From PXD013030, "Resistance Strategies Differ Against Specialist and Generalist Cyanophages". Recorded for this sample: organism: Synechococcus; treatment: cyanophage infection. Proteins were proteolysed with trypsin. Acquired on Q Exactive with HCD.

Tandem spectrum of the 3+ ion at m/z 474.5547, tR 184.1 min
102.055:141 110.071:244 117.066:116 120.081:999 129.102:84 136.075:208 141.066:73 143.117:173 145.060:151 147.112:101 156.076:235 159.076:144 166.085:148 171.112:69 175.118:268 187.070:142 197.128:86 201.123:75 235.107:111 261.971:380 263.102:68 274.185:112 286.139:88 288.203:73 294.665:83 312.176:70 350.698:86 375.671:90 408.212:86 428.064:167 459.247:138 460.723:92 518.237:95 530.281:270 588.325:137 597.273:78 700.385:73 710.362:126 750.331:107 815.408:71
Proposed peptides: {"SGEIDGIHYFFH": 0.75, "other": 0.25}
Peak annotations: 120.081: imm. F, 110.071: imm. H, 156.076: y1, 136.075: imm. Y, 145.060: b2, 102.055: imm. E, 117.066: a2, 750.331: y5, 518.237: y8^2+, 460.723: y7^2+, 375.671: y5^2+, 286.139: internal-IDG